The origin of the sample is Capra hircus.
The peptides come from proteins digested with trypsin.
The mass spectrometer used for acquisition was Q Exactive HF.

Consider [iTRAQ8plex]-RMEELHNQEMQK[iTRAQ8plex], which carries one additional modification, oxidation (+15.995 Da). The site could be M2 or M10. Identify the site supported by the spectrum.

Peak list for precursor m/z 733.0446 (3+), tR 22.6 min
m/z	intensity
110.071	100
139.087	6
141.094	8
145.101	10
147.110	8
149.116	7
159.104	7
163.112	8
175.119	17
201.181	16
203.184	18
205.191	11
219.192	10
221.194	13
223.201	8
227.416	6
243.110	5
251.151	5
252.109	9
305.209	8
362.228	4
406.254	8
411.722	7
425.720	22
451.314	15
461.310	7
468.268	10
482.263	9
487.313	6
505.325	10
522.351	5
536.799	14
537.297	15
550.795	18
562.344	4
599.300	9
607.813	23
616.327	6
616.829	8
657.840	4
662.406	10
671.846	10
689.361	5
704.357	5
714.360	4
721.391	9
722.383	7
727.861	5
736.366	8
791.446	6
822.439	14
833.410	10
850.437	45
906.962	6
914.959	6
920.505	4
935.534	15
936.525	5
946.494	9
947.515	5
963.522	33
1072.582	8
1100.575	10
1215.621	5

The ion evidence from b7 2+ at 607.813, b4 at 850.437 and b5 at 963.522 matches a modified M10 and not a modification on M2. The site of modification is M10; the peptide is [iTRAQ8plex]-RMEELHNQEM[Oxidation]QK[iTRAQ8plex].

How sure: 0.99
Fragment ions:
m/z 451.314: y1
m/z 461.310: b1
m/z 721.391: b3
m/z 850.437: b4
m/z 425.720: b4 2+
m/z 963.522: b5
m/z 482.263: b5 2+
m/z 1100.575: b6
m/z 550.795: b6 2+
m/z 607.813: b7 2+
m/z 671.846: b8 2+
m/z 736.366: b9 2+
m/z 562.344: y2-NH3
m/z 662.406: y3-CH4SO
m/z 704.357: b3-NH3
m/z 833.410: b4-NH3
m/z 946.494: b5-NH3
m/z 599.300: b7-NH3 2+
m/z 727.861: b9-NH3 2+
m/z 822.439: a4
m/z 1072.582: a6
m/z 243.110: internal NQ
m/z 251.151: internal LH
m/z 252.109: internal HN
m/z 110.071: H immonium
m/z 305.209: whole tag